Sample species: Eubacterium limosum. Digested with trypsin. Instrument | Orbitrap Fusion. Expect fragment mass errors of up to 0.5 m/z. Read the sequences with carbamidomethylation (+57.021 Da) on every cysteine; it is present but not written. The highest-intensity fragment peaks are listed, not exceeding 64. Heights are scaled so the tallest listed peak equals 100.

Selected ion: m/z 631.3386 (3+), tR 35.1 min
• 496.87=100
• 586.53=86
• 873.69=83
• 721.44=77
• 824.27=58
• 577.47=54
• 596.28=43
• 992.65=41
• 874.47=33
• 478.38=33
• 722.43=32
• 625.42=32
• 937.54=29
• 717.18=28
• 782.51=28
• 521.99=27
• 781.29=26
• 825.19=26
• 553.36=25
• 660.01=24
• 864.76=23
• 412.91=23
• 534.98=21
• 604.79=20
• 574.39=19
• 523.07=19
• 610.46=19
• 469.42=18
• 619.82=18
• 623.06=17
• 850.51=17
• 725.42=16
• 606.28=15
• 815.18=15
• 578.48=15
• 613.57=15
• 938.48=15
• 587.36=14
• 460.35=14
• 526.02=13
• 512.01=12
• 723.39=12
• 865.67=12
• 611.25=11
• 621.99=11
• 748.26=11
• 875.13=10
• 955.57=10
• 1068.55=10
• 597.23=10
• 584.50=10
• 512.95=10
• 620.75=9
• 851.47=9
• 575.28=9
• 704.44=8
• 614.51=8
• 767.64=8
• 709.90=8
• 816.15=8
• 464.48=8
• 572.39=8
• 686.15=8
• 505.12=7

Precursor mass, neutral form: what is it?
The neutral mass is 1890.994 Da, from (m/z − 1.00728) × 3.

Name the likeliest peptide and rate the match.
#1 YHIPTIVMSEFNTIVK | 99%

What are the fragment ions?
b7²⁺ 412.91 | y4 460.35 | y8²⁺ or b8-H2O²⁺ 469.42 | b8²⁺ 478.38 | b9²⁺ 521.99 | y9²⁺ 534.98 | y5 574.39 | y5 13C 575.28 | b10-H2O²⁺ or y15³⁺ 577.47 | y10²⁺ 584.50 | b10²⁺ 586.53 | p-H2O³⁺ 625.42 | b11²⁺ 660.01 | y6-NH3 704.44 | b12²⁺ 717.18 | y6 721.44 | y6 13C 722.43 | b6 725.42 | b13²⁺ 767.64 | b14²⁺ 824.27 | y7 850.51 | y7 13C 851.47 | b15²⁺ 873.69 | y8 937.54 | y8 13C 938.48 | b8 955.57 | y9 1068.55

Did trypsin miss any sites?
Missed sites: 0.